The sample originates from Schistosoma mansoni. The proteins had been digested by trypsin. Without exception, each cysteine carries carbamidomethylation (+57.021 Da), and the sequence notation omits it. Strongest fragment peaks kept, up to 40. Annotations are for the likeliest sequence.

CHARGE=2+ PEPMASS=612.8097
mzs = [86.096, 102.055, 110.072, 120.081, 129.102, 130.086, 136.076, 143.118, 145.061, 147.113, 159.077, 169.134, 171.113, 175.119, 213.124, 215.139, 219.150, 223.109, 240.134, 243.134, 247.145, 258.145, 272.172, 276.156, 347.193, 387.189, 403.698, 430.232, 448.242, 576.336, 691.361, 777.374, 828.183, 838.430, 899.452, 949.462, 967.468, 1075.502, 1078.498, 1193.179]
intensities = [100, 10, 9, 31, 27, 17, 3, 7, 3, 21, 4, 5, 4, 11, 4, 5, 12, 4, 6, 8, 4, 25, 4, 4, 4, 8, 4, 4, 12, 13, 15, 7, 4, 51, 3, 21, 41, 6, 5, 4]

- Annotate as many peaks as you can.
  y1 +K = 147.113; y2 +E = 276.156; y3 +A = 347.193; y4 +T = 448.242; y5 +K = 576.336; y6 +D = 691.361; y7 +F = 838.430; y8 +E = 967.468; b2 +SG = 145.061; b3 +L = 258.145; b4 +E = 387.189; b7 +FDK = 777.374; b9 +TA = 949.462; b10 +E = 1078.498; y1-H2O = 129.102; y1-NH3 = 130.086; y4-H2O = 430.232; b3-H2O = 240.134; internal GL-CO = 143.118; internal GL = 171.113; internal LE-CO = 215.139; internal LE = 243.134; immonium L/I = 86.096; immonium E = 102.055; immonium F = 120.081

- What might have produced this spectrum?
  SGLEFDKTAEK [very high]

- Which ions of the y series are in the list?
  y1, y2, y3, y4, y5, y6, y7 and y8.

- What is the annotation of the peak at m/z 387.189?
  m/z: 387.189 | Ion: b4 | Description: the first 4 residues (SGLE), charge 1+